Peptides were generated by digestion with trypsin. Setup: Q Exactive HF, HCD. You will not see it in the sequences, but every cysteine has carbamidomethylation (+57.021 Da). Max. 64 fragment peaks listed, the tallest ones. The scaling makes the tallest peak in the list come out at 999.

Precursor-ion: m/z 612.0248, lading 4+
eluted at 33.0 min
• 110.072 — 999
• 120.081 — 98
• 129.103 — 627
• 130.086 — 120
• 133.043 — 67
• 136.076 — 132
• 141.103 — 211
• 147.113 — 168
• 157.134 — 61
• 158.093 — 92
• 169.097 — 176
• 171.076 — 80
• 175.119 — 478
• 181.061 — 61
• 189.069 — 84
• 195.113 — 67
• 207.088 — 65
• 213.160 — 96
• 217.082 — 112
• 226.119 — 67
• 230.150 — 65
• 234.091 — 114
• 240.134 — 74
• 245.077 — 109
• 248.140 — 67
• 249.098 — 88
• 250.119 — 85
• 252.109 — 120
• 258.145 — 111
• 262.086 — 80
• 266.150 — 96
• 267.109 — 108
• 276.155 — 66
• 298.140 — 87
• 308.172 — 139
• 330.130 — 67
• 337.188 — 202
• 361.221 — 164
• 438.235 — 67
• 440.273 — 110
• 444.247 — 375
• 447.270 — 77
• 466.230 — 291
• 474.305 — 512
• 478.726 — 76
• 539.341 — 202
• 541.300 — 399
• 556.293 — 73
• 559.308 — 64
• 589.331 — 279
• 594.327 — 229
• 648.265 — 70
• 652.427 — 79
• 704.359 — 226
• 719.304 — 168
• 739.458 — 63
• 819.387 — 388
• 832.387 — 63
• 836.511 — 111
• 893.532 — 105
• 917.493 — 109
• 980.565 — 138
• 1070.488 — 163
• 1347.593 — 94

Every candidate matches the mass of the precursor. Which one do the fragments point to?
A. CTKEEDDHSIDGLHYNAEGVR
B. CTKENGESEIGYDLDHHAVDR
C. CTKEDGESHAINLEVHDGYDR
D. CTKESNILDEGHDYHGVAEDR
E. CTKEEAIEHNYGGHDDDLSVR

Choice E (CTKEEAIEHNYGGHDDDLSVR).

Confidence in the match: almost certain, 99%
Annotated peaks:
y1+: 175.119
y3+: 361.221
y4+: 474.305
y5+: 589.331
y6+: 704.359
y7+: 819.387
y8++: 478.726
y10+: 1070.488
y12+: 1347.593
b2+: 262.086
b5+: 648.265
b6+: 719.304
b7+: 832.387
y1-NH3+: 158.093
a1+: 133.043
a2+: 234.091
internal TK: 230.150
internal KE-H2O: 240.134
internal EH-H2O: 249.098
internal HN: 252.109
internal KE: 258.145
internal EH: 267.109
internal EEA: 330.130
imm(H): 110.072
imm(Y): 136.076